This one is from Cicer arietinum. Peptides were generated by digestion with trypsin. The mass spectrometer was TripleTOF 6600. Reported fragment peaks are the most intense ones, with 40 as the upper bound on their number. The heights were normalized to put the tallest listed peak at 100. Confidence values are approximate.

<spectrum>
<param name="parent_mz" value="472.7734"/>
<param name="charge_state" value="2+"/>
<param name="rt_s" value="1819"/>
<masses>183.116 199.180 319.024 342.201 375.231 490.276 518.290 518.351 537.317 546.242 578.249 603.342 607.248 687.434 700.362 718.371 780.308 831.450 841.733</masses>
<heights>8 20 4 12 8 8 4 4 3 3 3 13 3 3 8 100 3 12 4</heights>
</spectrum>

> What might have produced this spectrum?
1. LLDLDSIR (confidence 0.98)

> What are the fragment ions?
{"y6+": 718.371, "a2+": 199.180, "y5+": 603.342, "b3+": 342.201, "y7+": 831.450, "y3+": 375.231, "y6-H2O+": 700.362}

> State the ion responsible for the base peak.
m/z 718.371: y6+, the last 6 residues (DLDSIR), charge 1+.

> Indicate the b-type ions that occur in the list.
b3.

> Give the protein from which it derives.
Root phototropism protein 2-like (LOC101497023, A0A1S2XKI1), residues 327 to 334.

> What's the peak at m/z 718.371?
m/z 718.371 is y6+: the last 6 residues (DLDSIR), charge 1+.